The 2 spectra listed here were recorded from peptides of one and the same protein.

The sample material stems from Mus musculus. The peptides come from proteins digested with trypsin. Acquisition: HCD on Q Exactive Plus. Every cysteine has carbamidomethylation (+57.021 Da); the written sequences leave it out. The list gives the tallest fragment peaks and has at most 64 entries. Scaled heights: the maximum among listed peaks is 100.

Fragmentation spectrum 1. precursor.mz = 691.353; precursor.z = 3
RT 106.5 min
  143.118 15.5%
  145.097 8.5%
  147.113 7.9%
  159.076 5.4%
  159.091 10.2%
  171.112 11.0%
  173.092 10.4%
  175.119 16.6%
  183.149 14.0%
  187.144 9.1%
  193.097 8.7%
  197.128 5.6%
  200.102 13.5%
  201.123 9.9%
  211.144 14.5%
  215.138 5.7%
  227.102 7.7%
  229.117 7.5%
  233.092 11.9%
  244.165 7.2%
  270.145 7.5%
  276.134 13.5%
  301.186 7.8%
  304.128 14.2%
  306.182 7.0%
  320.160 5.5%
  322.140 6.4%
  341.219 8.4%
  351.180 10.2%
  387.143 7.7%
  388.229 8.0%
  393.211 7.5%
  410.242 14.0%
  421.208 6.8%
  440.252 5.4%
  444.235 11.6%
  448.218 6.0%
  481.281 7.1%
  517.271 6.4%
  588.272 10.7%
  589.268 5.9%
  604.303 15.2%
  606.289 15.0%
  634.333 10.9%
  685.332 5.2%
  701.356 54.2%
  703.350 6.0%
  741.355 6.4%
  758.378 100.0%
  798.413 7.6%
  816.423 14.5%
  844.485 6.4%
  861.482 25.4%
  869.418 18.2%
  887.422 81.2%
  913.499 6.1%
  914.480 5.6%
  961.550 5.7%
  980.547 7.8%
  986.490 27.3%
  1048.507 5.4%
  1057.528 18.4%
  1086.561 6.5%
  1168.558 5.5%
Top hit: TAFQGTPLAQAVEGPSENVR [99%]
Ion assignments:
  143.118 15.5% = int. AV-CO
  145.097 8.5% = a(2)
  147.113 7.9% = unknown
  159.076 5.4% = int. GT
  159.091 10.2% = unknown
  171.112 11.0% = int. AV
  173.092 10.4% = b(2)
  175.119 16.6% = y(1)
  183.149 14.0% = int. PL-CO
  187.144 9.1% = unknown
  193.097 8.7% = unknown
  197.128 5.6% = unknown
  200.102 13.5% = int. AQ
  201.123 9.9% = int. VE-CO
  211.144 14.5% = int. PL
  215.138 5.7% = unknown
  227.102 7.7% = unknown
  229.117 7.5% = int. VE
  233.092 11.9% = unknown
  244.165 7.2% = unknown
  270.145 7.5% = unknown
  276.134 13.5% = int. FQ
  301.186 7.8% = unknown
  304.128 14.2% = unknown
  306.182 7.0% = unknown
  320.160 5.5% = b(3)
  322.140 6.4% = unknown
  341.219 8.4% = unknown
  351.180 10.2% = y(6)^2
  387.143 7.7% = unknown
  388.229 8.0% = y(3)
  393.211 7.5% = unknown
  410.242 14.0% = int. PLAQ
  421.208 6.8% = unknown
  440.252 5.4% = unknown
  444.235 11.6% = unknown
  448.218 6.0% = b(4)
  481.281 7.1% = unknown
  517.271 6.4% = y(4)
  588.272 10.7% = b(6)-H2O
  589.268 5.9% = unknown
  604.303 15.2% = y(5)
  606.289 15.0% = b(6)
  634.333 10.9% = unknown
  685.332 5.2% = b(7)-H2O
  701.356 54.2% = y(6)
  703.350 6.0% = unknown
  741.355 6.4% = y(7)-NH3
  758.378 100.0% = y(7)
  798.413 7.6% = b(8)-H2O
  816.423 14.5% = b(8)
  844.485 6.4% = unknown
  861.482 25.4% = unknown
  869.418 18.2% = y(8)-H2O
  887.422 81.2% = y(8)
  913.499 6.1% = unknown
  914.480 5.6% = unknown
  961.550 5.7% = unknown
  980.547 7.8% = unknown
  986.490 27.3% = y(9)
  1048.507 5.4% = unknown
  1057.528 18.4% = y(10)
  1086.561 6.5% = b(11)
  1168.558 5.5% = y(11)-NH3

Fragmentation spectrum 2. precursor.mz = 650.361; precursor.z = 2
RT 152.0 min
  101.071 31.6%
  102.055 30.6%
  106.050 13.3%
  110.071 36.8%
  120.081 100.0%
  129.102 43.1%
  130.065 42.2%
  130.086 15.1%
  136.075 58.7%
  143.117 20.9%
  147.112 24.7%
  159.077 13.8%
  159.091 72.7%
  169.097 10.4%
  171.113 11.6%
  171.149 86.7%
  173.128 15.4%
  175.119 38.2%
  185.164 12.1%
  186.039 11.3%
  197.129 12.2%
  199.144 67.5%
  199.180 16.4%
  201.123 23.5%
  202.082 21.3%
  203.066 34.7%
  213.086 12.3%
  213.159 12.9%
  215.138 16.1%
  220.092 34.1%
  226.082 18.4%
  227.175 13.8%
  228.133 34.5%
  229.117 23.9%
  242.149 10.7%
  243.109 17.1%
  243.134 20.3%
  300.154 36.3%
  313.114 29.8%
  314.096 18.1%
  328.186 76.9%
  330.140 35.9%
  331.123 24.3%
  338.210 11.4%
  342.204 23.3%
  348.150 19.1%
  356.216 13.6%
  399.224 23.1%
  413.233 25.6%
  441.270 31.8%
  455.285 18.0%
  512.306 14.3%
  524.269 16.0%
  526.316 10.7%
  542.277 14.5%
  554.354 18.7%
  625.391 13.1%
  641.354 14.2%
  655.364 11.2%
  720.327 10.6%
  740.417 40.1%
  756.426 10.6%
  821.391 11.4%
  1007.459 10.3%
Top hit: VVELLADIVQNS [99%]
Ion assignments:
  101.071 31.6% = immonium Q
  102.055 30.6% = immonium E
  106.050 13.3% = y(1)
  110.071 36.8% = unknown
  120.081 100.0% = unknown
  129.102 43.1% = unknown
  130.065 42.2% = unknown
  130.086 15.1% = unknown
  136.075 58.7% = unknown
  143.117 20.9% = unknown
  147.112 24.7% = unknown
  159.077 13.8% = unknown
  159.091 72.7% = unknown
  169.097 10.4% = unknown
  171.113 11.6% = unknown
  171.149 86.7% = a(2)
  173.128 15.4% = unknown
  175.119 38.2% = unknown
  185.164 12.1% = unknown
  186.039 11.3% = unknown
  197.129 12.2% = unknown
  199.144 67.5% = b(2)
  199.180 16.4% = unknown
  201.123 23.5% = unknown
  202.082 21.3% = y(2)-H2O
  203.066 34.7% = y(2)-NH3
  213.086 12.3% = unknown
  213.159 12.9% = unknown
  215.138 16.1% = unknown
  220.092 34.1% = y(2)
  226.082 18.4% = unknown
  227.175 13.8% = unknown
  228.133 34.5% = unknown
  229.117 23.9% = unknown
  242.149 10.7% = unknown
  243.109 17.1% = unknown
  243.134 20.3% = unknown
  300.154 36.3% = int. LAD
  313.114 29.8% = unknown
  314.096 18.1% = unknown
  328.186 76.9% = b(3)
  330.140 35.9% = y(3)-H2O
  331.123 24.3% = y(3)-NH3
  338.210 11.4% = unknown
  342.204 23.3% = int. VEL
  348.150 19.1% = y(3)
  356.216 13.6% = int. ELL
  399.224 23.1% = int. ADIV
  413.233 25.6% = unknown
  441.270 31.8% = b(4)
  455.285 18.0% = int. VELL
  512.306 14.3% = unknown
  524.269 16.0% = unknown
  526.316 10.7% = unknown
  542.277 14.5% = unknown
  554.354 18.7% = b(5)
  625.391 13.1% = b(6)
  641.354 14.2% = prec-H2O^2
  655.364 11.2% = unknown
  720.327 10.6% = unknown
  740.417 40.1% = b(7)
  756.426 10.6% = unknown
  821.391 11.4% = unknown
  1007.459 10.3% = unknown

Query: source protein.
Cytochrome b-c1 complex subunit 1, mitochondrial (Uqcrc1, Q9CZ13).

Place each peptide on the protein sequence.
VVELLADIVQNS (143-154), TAFQGTPLAQAVEGPSENVR (190-209).

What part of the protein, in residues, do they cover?
The peptides cover 32 of the 480 residues, i.e. 7%.